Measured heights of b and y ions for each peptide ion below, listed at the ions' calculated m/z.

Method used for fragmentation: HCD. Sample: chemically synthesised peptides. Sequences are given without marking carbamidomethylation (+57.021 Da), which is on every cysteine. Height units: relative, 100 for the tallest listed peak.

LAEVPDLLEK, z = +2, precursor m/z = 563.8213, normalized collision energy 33
(147.113) 4 <y1>
(185.128) 59 <b2>
(276.155) 7 <y2>
(314.171) 46 <b3>
(357.705) 14 <y6²⁺>
(389.239) 11 <y3>
(413.239) 3 <b4>
(502.324) 16 <y4>
(617.350) 5 <y5>
(625.319) 1 <b6>
(714.403) 100 <y6>
(738.403) 1 <b7>
(813.472) 18 <y7>
(942.514) 23 <y8>
(1013.551) 15 <y9>

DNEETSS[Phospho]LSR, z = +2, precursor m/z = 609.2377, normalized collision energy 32
(175.119) 26 <y1>
(230.077) 100 <b2>
(262.151) 37 <y2>
(359.120) 42 <b3>
(365.660) 6 <y6²⁺>
(375.235) 24 <y3>
(488.162) 6 <b4>
(542.233) 19 <y4>
(629.265) 19 <y5>
(730.313) 65 <y6>
(859.356) 25 <y7>
(988.398) 16 <y8>

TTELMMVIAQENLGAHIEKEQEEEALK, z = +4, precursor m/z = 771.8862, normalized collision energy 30
(147.113) 9 <y1>
(203.103) 34 <b2>
(260.197) 6 <y2>
(331.234) 9 <y3>
(332.145) 42 <b3>
(445.229) 32 <b4>
(460.277) 3 <y4>
(537.606) 2 <y14³⁺>
(552.283) 2 <y9²⁺>
(576.270) 14 <b5>
(589.319) 9 <y5>
(613.315) 6 <y16³⁺>
(616.804) 2 <y10²⁺>
(656.329) 6 <y17³⁺>
(673.346) 6 <y11²⁺>
(699.015) 6 <y18³⁺>
(707.310) 12 <b6>
(718.362) 6 <y6>
(722.694) 20 <y19³⁺>
(741.875) 14 <y12²⁺>
(760.389) 23 <y20³⁺>
(777.394) 6 <y13²⁺>
(793.411) 15 <y21³⁺>
(805.905) 45 <y14²⁺>
(837.092) 6 <y22³⁺>
(846.420) 8 <y7>
(862.447) 12 <y15²⁺>
(880.772) 3 <y23³⁺>
(919.463) 43 <b8>
(975.463) 25 <y8>
(983.989) 66 <y17²⁺>
(990.500) 8 <b9>
(991.490) 12 <b18²⁺>
(1048.019) 51 <y18²⁺>
(1083.537) 100 <y19²⁺>
(1103.558) 6 <y9>
(1140.079) 48 <y20²⁺>
(1189.614) 20 <y21²⁺>
(1232.600) 8 <y10>
(1255.134) 9 <y22²⁺>
(1345.685) 6 <y11>

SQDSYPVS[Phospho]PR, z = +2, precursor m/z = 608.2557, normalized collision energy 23
(216.098) 49 <b2>
(272.172) 17 <y2>
(331.125) 19 <b3>
(418.157) 16 <b4>
(439.170) 10 <y3>
(581.220) 17 <b5>
(635.291) 100 <y5>
(777.341) 3 <b7>
(798.355) 19 <y6>
(885.387) 18 <y7>
(1000.414) 58 <y8>

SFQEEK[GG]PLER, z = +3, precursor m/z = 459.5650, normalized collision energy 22
(175.119) 3 <y1>
(235.108) 19 <b2>
(257.653) 29 <y4²⁺>
(304.162) 5 <y2>
(363.166) 5 <b3>
(378.722) 13 <y5²⁺>
(417.246) 7 <y3>
(432.198) 13 <b6²⁺>
(443.243) 4 <y6²⁺>
(492.209) 5 <b4>
(507.764) 7 <y7²⁺>
(514.298) 100 <y4>
(571.794) 37 <y8²⁺>
(621.251) 9 <b5>
(645.328) 7 <y9²⁺>
(756.436) 2 <y5>
(863.389) 7 <b6>
(885.479) 2 <y6>

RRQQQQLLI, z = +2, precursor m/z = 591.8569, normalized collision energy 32
(132.102) 14 <y1>
(245.186) 34 <y2>
(285.167) 4 <b4²⁺>
(313.210) 9 <b2>
(349.196) 26 <b5²⁺>
(413.226) 57 <b6²⁺>
(441.268) 10 <b3>
(469.768) 66 <b7²⁺>
(526.310) 100 <b8²⁺>
(938.528) 7 <b7>
(1026.605) 6 <y8>

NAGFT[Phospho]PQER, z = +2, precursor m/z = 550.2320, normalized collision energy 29
(175.119) 11 <y1>
(186.087) 50 <b2>
(243.109) 17 <b3>
(304.162) 5 <y2>
(429.181) 2 <y6²⁺>
(432.220) 4 <y3>
(493.211) 11 <y8²⁺>
(529.273) 100 <y4>
(710.287) 8 <y5>
(857.355) 10 <y6>
(914.377) 49 <y7>

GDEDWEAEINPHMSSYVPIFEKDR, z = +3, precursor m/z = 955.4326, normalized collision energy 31
(173.056) 33 <b2>
(175.119) 35 <y1>
(290.146) 5 <y2>
(302.098) 16 <b3>
(404.222) 1 <y6²⁺>
(417.125) 24 <b4>
(418.241) 16 <y3>
(452.748) 14 <y7²⁺>
(547.283) 9 <y4>
(603.205) 15 <b5>
(694.352) 21 <y5>
(732.247) 8 <b6>
(736.366) 2 <y12²⁺>
(804.896) 22 <y13²⁺>
(807.436) 6 <y6>
(853.422) 28 <y14²⁺>
(904.489) 100 <y7>
(910.443) 6 <y15²⁺>
(932.327) 3 <b8>
(966.985) 5 <y16²⁺>
(1003.557) 16 <y8>
(1031.507) 5 <y17²⁺>
(1067.025) 11 <y18²⁺>
(1131.547) 8 <y19²⁺>
(1166.620) 9 <y9>
(1224.586) 2 <y20²⁺>
(1253.652) 13 <y10>
(1340.684) 35 <y11>
(1471.725) 23 <y12>
(1608.784) 5 <y13>
(1705.837) 10 <y14>
(1819.880) 2 <y15>

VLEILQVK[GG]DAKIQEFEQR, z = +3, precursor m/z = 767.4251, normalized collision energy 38
(175.119) 20 <y1>
(213.160) 100 <b2>
(303.178) 46 <y2>
(342.202) 61 <b3>
(432.220) 11 <y3>
(455.286) 9 <b4>
(539.288) 7 <y8²⁺>
(568.370) 2 <b5>
(574.807) 6 <y9²⁺>
(579.289) 35 <y4>
(632.320) 4 <y10²⁺>
(708.331) 30 <y5>
(753.389) 31 <y11²⁺>
(802.923) 25 <y12²⁺>
(836.390) 65 <y6>
(866.952) 8 <y13²⁺>
(923.495) 17 <y14²⁺>
(949.474) 71 <y7>
(980.037) 6 <y15²⁺>
(1044.558) 4 <y16²⁺>
(1077.569) 32 <y8>
(1148.606) 55 <y9>
(1263.633) 60 <y10>
(1505.771) 35 <y11>
(1604.839) 14 <y12>
(1732.898) 3 <y13>

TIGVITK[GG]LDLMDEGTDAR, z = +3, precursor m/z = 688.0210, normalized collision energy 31
(175.119) 16 <y1>
(215.139) 95 <b2>
(246.156) 65 <y2>
(272.160) 54 <b3>
(361.183) 4 <y3>
(371.229) 37 <b4>
(462.231) 9 <y4>
(519.252) 52 <y5>
(648.295) 50 <y6>
(739.351) 39 <y12²⁺>
(763.322) 100 <y7>
(789.875) 74 <y13²⁺>
(846.417) 37 <y14²⁺>
(894.362) 81 <y8>
(924.462) 58 <y16²⁺>
(1007.446) 42 <y9>
(1122.473) 88 <y10>
(1235.557) 73 <y11>
(1477.695) 11 <y12>
(1578.743) 12 <y13>

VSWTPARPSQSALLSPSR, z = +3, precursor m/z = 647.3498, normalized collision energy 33
(175.119) 2 <y1>
(187.108) 5 <b2>
(359.204) 4 <y3>
(446.236) 10 <y4>
(474.235) 2 <b4>
(559.320) 9 <y5>
(649.862) 1 <y12²⁺>
(672.404) 5 <y6>
(685.381) 3 <y13²⁺>
(733.907) 100 <y14²⁺>
(743.441) 2 <y7>
(784.431) 31 <y15²⁺>
(830.473) 3 <y8>
(877.471) 17 <y16²⁺>
(920.987) 13 <y17²⁺>
(1142.616) 5 <y11>

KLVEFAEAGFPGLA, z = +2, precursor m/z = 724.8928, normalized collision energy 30
(203.139) 14 <y2>
(260.160) 4 <y3>
(341.255) 3 <b3>
(357.213) 100 <y4>
(470.297) 2 <b4>
(473.256) 3 <b9²⁺>
(504.282) 3 <y5>
(546.790) 1 <b10²⁺>
(617.366) 5 <b5>
(623.827) 1 <b12²⁺>
(688.403) 5 <b6>
(817.445) 7 <b7>
(888.483) 7 <b8>
(945.504) 21 <b9>
(1092.572) 58 <b10>
(1246.647) 21 <b12>

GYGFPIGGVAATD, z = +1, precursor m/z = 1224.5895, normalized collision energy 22
(425.182) 2 <b4>
(522.235) 3 <b5>
(533.257) 1 <y6>
(590.278) 18 <y7>
(635.319) 19 <b6>
(692.340) 12 <b7>
(749.362) 9 <b8>
(800.415) 100 <y9>
(848.430) 47 <b9>
(919.467) 38 <b10>
(947.483) 9 <y10>
(990.504) 49 <b11>
(1004.505) 20 <y11>
(1091.552) 36 <b12>
(1167.568) 1 <y12>

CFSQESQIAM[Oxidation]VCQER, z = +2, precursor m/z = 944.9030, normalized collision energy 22
(175.119) 14 <y1>
(304.162) 11 <y2>
(308.106) 17 <b2>
(395.138) 6 <b3>
(432.220) 15 <y3>
(523.197) 9 <b4>
(592.251) 52 <y4>
(652.240) 24 <b5>
(691.319) 25 <y5>
(739.272) 10 <b6>
(747.837) 6 <y12²⁺>
(791.353) 18 <y13²⁺>
(838.355) 40 <y6>
(867.330) 17 <b7>
(909.392) 100 <y7>
(980.414) 33 <b8>
(1022.476) 37 <y8>
(1051.451) 16 <b9>
(1150.534) 22 <y9>
(1198.487) 15 <b10>
(1237.566) 51 <y10>
(1297.555) 23 <b11>
(1366.609) 26 <y11>
(1494.667) 6 <y12>
(1581.700) 15 <y13>